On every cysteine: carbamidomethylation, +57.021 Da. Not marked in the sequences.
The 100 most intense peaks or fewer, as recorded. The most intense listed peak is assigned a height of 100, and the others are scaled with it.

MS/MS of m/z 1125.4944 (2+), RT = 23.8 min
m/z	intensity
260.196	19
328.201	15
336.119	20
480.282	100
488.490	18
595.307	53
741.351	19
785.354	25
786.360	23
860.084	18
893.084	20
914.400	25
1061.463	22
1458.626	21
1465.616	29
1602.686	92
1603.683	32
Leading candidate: GSDFGALHEQFGDMYDGYIK 0.90
PTMs: none | Molecular formula: C101H140N24O33S | Calculated monoisotopic mass: 2248.9735 Da | Mass error: +0.3 ppm | Share of listed intensity explained: 83% | Backbone bonds with an ion: 7 of 19 | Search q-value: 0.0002 | Observed mass: 2248.974 Da | Residues whose order the peaks leave open: G1-L7, Q10-F11, G12-Y15, G17-Y18, I19-K20
Assigned peaks:
480.282 → y4
1602.686 → y13
595.307 → y5
1603.683 → y13 isotope
1465.616 → y12
785.354 → b8
914.400 → b9
786.360 → b8 isotope
1061.463 → y9
336.119 → internal-YDG
260.196 → y2
741.351 → y6-NH3

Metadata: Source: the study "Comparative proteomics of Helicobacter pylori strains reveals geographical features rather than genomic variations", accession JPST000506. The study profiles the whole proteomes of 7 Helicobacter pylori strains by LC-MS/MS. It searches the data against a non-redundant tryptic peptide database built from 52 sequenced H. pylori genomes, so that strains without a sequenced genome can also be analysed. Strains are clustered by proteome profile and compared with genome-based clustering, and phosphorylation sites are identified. Sample conditions: organism: Helicobacter pylori. Enzymatic digestion was performed using trypsin.